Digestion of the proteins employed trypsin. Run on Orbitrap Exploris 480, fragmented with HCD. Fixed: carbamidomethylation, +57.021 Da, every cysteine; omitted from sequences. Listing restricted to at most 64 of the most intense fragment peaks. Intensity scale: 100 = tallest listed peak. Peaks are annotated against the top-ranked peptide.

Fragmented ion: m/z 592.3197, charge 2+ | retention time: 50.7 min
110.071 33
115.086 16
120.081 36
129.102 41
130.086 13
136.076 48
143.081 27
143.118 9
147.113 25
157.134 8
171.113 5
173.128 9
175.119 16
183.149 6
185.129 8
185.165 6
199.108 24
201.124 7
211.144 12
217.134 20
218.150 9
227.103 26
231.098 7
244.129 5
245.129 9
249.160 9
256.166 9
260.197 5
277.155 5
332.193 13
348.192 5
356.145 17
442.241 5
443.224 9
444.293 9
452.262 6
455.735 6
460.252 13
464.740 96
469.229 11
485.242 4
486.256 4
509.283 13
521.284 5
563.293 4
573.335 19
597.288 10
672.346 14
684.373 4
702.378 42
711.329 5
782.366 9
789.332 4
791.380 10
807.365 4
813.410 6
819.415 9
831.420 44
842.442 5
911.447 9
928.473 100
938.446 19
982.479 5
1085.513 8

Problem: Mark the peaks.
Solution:
| m/z | ion |
|---|---|
| 928.473 | y8 |
| 464.740 | y8++ |
| 831.420 | y7 |
| 702.378 | y6 |
| 129.102 | y1-H2O |
| 143.081 | b2 |
| 227.103 | internal-PE |
| 147.113 | y1 |
| 199.108 | internal-PE-CO |
| 573.335 | y5 |
| 356.145 | internal-PEE |
| 115.086 | a2 |
| 130.086 | y1-NH3 |
| 332.193 | y3 |
| 460.252 | y4 |
| 211.144 | internal-LP |
| 469.229 | internal-LPEE |
| 597.288 | internal-PEELQ |
| 911.447 | y8-NH3 |
| 218.150 | y2 |
| 256.166 | b3 |
| 443.224 | y4-NH3 |
| 157.134 | internal-AL-CO |
| 185.129 | internal-AL |
| 201.124 | y2-NH3 |
| 813.410 | y7-H2O |
| 183.149 | internal-LP-CO |
| 455.735 | y8-H2O++ |
| 442.241 | y4-H2O |
| 711.329 | internal-PEELQN |
| 521.284 | y9++ |
| 684.373 | y6-H2O |

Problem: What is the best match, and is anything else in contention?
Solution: AALPEELQNAK (prob. 0.99)

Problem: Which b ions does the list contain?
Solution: b2 and b3.

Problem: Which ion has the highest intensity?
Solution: The annotation at m/z 928.473 is y8, which stands for the last 8 residues (PEELQNAK), charge 1+.

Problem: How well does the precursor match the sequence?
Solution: Error in ppm: +0.3 (calculated m/z 592.3195).

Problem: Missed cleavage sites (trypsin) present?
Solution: Missed sites: 0.